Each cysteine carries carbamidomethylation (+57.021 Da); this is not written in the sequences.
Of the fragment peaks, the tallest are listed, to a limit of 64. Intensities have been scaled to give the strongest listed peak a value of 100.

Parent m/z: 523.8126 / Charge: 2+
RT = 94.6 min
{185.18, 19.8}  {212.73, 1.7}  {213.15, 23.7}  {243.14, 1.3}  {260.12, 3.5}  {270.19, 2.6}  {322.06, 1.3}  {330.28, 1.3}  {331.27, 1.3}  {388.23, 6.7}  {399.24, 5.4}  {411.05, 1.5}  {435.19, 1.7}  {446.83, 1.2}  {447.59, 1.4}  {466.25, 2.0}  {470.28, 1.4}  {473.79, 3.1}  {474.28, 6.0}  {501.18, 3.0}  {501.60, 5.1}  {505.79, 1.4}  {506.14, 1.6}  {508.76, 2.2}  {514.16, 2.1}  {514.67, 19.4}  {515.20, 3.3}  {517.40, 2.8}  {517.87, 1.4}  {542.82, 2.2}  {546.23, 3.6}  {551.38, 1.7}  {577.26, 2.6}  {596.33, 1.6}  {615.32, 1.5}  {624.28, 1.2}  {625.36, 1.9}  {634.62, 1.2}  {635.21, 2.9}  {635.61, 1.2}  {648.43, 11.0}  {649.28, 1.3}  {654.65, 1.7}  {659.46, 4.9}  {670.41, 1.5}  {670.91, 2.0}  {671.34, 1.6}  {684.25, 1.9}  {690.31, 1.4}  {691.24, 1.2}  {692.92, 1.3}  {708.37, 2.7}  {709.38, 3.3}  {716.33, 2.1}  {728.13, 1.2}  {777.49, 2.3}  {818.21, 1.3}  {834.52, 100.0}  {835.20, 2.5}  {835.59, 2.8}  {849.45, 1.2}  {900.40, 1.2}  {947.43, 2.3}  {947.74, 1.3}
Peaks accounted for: 185.18 -> a2; 213.15 -> b2; 260.12 -> y2; 270.19 -> b3; 388.23 -> y4; 399.24 -> b4; 474.28 -> y9 2+; 514.67 -> prec-H2O 2+; 546.23 -> b5; 648.43 -> y6; 649.28 -> y6 isotope; 659.46 -> b6; 716.33 -> b7; 777.49 -> y7; 834.52 -> y8; 947.43 -> y9
Peptide: VLGEFLGALK
Confidence: 0.99
Modifications: none
Calculated mass: 1045.6172 Da
Intensity explained: 70%
Bonds covered: 8 of 9
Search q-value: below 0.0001
Source protein: Uncharacterized protein (AB1Y20_003522, A0AB34J5I8)
Position in protein: 885-894
Measured neutral mass: 1045.611 Da
Residues whose order the peaks leave open: L9-K10

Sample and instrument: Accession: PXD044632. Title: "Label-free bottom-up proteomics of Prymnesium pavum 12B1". The sample originates from Prymnesium parvum. The sample: strain: 12B1; material: lyophilized cell pellet; extract: tryptic peptides (urea/SDS lysate). The sample was digested using trypsin. The spectra come from Orbitrap Fusion, and fragmentation was by CID. MS2 resolution: low (0.5 m/z tolerance).